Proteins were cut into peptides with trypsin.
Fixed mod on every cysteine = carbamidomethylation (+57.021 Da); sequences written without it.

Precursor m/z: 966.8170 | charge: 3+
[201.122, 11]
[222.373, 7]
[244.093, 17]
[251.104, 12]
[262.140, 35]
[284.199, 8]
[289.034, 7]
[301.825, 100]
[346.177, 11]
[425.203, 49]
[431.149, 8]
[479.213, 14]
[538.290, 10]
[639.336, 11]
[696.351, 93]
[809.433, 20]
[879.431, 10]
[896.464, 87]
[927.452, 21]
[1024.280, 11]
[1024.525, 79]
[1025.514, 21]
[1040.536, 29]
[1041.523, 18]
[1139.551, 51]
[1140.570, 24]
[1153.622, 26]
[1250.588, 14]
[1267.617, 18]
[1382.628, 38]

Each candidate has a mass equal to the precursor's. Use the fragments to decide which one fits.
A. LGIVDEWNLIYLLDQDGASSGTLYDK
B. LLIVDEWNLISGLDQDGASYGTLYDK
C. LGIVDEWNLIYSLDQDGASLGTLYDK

C, that is, LGIVDEWNLIYSLDQDGASLGTLYDK.

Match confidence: confident
Ions assigned: 201.122 (int. SL), 244.093 (int. DQ), 251.104 (int. YS), 262.140 (y2), 284.199 (b3), 425.203 (y3), 479.213 (int. YSLD), 538.290 (y4), 639.336 (y5), 696.351 (y6), 809.433 (y7), 879.431 (y8-NH3), 896.464 (y8), 927.452 (b8), 1024.525 (y10), 1040.536 (b9), 1139.551 (y11), 1153.622 (b10), 1250.588 (y12-NH3), 1267.617 (y12), 1382.628 (y13)